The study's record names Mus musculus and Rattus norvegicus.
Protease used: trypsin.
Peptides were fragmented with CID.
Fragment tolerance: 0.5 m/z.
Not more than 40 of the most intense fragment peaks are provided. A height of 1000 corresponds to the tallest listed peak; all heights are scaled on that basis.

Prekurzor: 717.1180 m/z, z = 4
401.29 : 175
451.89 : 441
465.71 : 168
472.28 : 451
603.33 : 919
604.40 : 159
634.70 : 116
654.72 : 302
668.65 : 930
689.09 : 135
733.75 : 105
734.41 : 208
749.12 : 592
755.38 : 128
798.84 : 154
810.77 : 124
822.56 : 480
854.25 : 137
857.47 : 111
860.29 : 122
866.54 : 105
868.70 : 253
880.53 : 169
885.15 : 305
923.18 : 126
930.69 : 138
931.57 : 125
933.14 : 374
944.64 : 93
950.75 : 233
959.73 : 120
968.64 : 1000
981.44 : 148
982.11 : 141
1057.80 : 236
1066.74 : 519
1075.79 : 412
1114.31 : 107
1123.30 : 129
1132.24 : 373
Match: LVLM(ox)NM(ox)PVAEDMTVHFTSTLMALIR (very high, 99%)
Precursor error: +4.2 ppm; Backbone bonds with an ion: 12 of 24; Measured neutral mass: 2864.443 Da; Stretches of unproven order: L1-V2, L3-M6, P7-V8, D11-M12, T13-H15, F16-T17, S18-T19, L23-R25
What each peak is: 401.29 y3 | 472.28 y4 | 603.33 y5 | 604.40 y5 M+1 | 689.09 b12^2 | 734.41 b6 | 857.47 b15^2 | 868.70 y15^2 | 885.15 y23^3 | 933.14 y16^2 | 968.64 y17^2 | 981.44 b17^2 | 1066.74 y19^2 | 1075.79 b19^2 | 1132.24 b20^2